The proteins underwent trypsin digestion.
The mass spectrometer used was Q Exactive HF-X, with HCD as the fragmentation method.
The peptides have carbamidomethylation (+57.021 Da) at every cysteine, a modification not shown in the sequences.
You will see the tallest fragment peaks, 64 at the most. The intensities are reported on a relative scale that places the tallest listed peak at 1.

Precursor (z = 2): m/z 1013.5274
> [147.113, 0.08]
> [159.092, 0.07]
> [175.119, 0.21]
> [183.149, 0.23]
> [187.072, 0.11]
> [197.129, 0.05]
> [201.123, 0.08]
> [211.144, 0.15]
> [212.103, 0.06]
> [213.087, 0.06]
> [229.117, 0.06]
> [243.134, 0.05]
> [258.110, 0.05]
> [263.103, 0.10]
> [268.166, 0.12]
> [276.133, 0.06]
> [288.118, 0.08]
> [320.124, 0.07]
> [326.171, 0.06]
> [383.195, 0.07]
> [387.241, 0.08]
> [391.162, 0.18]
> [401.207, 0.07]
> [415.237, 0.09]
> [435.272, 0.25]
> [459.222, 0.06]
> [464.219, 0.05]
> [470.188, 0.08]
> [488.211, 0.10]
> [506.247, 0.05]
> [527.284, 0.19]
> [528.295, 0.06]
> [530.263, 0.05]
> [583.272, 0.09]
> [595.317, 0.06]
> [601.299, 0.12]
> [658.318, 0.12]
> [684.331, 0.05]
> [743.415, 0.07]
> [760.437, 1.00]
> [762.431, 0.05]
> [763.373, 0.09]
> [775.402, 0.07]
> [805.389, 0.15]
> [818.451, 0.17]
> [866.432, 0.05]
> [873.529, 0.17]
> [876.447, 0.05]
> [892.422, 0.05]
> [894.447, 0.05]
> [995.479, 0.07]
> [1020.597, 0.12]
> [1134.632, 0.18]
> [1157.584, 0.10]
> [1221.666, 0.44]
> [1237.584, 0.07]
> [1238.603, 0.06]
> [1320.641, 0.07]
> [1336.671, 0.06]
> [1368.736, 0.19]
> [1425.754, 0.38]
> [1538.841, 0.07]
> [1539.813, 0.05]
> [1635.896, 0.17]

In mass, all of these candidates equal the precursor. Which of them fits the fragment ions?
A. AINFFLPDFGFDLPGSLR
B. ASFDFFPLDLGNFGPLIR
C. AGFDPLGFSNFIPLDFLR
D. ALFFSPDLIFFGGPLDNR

C: AGFDPLGFSNFIPLDFLR. Matched fragment ions of the b and y series: 2 for A, 1 for B, 19 for C and 1 for D.

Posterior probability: 0.99
Fragment assignments: y1 (175.119), y3 (435.272), y6 (760.437), y7 (873.529), y8 (1020.597), y9 (1134.632), y10 (1221.666), y11 (1368.736), y12 (1425.754), y13 (1538.841), y14 (1635.896), y14^2 (818.451), b3 (276.133), b4 (391.162), b5 (488.211), b6 (601.299), b7 (658.318), b8 (805.389), b9 (892.422), y6-NH3 (743.415), int(PL-CO) (183.149), int(LD-CO) (201.123), int(PL) (211.144), int(DP) (213.087), int(LD) (229.117), int(FD) (263.103), int(PLG) (268.166), int(GFD) (320.124), int(DPL) (326.171), int(DPLG) (383.195), int(PLGF) (415.237)